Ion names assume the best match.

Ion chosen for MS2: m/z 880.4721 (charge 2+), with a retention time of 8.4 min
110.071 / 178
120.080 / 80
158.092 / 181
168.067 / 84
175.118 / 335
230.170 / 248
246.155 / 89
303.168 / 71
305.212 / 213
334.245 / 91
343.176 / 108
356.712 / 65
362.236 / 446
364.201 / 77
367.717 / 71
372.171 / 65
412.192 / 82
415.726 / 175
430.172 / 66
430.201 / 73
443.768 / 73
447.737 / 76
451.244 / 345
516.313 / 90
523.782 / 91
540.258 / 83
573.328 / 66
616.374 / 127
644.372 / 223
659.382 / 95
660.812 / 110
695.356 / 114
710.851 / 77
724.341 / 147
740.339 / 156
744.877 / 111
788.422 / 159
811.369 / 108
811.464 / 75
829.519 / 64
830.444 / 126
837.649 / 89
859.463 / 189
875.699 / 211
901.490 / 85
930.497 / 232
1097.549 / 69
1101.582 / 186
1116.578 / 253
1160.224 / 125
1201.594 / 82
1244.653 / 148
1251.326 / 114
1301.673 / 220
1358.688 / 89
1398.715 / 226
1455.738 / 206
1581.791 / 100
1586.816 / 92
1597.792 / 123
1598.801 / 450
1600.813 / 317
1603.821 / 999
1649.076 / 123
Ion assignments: 175.118 y1+; 246.155 y2+; 659.382 y6+; 788.422 y7+; 859.463 y8+; 930.497 y9+; 1116.578 y10+; 1244.653 y12+; 1301.673 y13+; 1398.715 y14+; 362.236 b1+; 516.313 b3+; 573.328 b4+; 644.372 b5+; 830.444 b6+; 901.490 b7+; 1101.582 b9+; 158.092 y1-NH3+; 343.176 y3-NH3+; 430.201 y4-NH3+; 334.245 a1+; 616.374 a5+; 540.258 internal PGGAWA; 305.212 intact tag
Matches:
  (+304.21)-GPGGAWAAEVISNAR - very high
Modified residues: a TMTpro tag on the N-terminus
Precursor error: -2.3 ppm
Intensity explained: 40%
Cleavages seen: 11 of 14
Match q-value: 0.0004
From protein: Serum amyloid A-2 protein (SAA2, P0DJI9)
Location: 66-80
Neutral mass: 1758.930 Da
Order taken from the database: V10-N13

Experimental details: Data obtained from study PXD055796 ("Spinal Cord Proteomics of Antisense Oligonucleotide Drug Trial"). Source organism: Homo sapiens. Conditions of this sample: run type: fraction series; material: spinal cord tissue; extract: high-pH reversed-phase peptide fraction; fraction: 86. The digestion used trypsin. The instrument was Orbitrap Astral, and the fragmentation method was HCD.